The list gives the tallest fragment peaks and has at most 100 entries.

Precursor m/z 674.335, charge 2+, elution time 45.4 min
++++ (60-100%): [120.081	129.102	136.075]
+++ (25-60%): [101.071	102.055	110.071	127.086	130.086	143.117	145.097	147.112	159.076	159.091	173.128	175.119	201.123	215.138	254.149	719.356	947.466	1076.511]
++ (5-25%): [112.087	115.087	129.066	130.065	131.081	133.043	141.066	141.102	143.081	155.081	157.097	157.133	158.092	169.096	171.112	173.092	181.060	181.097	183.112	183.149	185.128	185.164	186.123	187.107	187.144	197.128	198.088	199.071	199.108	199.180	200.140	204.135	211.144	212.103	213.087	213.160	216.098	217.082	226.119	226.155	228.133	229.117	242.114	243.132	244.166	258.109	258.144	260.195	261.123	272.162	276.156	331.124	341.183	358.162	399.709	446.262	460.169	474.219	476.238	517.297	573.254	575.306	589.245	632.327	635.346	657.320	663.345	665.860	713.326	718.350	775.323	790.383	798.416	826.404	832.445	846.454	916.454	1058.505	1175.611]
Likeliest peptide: ASIEDLSDAE(+57.02)LK
Match confidence: 90%
Elemental formula: C56H94N14O24
Calculated mass: 1346.6565 Da
Share of listed intensity explained: 29%
Cleavages seen: 10 of 11
From protein: Phosphoglycerate kinase (PGK1, Q9M7P7)
Residues: 44-55
Observed mass: 1346.655 Da
Residues whose order the peaks leave open: A1-S2
Peak assignments:
- E immonium, 102.055
- y1-H2O, 129.102
- y1-NH3, 130.086
- a2, 131.081
- b2-H2O, 141.066
- y1, 147.112
- b2, 159.076
- a3, 244.166
- b3-H2O, 254.149
- y2, 260.195
- b3, 272.162
- int IED, 358.162
- y3, 446.262
- int SDAE(+57.02), 460.169
- y4, 517.297
- y5, 632.327
- y6, 719.356
- y7, 832.445
- y8, 947.466
- y9-H2O, 1058.505
- y9, 1076.511

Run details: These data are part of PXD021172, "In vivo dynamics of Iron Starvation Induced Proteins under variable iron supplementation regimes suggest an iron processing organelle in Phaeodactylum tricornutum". The origin of the sample is Phaeodactylum tricornutum. Experimental condition: material: cells. For digestion, trypsin was used. The mass spectrometer used for acquisition was Q Exactive Plus.